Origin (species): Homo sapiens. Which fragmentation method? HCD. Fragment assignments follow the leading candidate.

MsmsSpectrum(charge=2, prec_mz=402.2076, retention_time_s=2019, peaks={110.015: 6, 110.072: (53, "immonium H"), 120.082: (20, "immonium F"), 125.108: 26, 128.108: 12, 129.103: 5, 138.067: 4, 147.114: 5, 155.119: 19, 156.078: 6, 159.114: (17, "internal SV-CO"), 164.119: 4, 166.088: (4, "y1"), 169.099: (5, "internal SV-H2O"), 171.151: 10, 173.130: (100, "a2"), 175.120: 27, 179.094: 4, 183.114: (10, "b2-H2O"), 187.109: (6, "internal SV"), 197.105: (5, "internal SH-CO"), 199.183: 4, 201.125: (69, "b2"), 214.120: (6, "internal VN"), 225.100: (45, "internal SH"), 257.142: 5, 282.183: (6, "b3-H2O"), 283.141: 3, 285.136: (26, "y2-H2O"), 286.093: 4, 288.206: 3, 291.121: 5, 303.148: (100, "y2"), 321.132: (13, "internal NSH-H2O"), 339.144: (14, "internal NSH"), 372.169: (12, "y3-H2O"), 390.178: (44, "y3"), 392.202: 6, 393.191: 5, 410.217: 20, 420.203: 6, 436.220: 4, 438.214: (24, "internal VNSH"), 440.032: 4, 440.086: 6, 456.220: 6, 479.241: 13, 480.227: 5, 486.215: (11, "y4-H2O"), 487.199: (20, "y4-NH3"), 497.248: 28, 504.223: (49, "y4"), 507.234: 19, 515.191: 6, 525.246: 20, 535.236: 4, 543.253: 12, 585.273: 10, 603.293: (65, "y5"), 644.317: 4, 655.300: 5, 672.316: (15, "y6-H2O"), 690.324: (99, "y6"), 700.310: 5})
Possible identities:
1. LSVNSHF (99%)
PTMs: none; Error: +4.1 ppm; Backbone bonds with an ion: 6 of 6; Protein's organism: Homo sapiens; Neutral mass: 802.401 Da; Order not shown by the fragments: none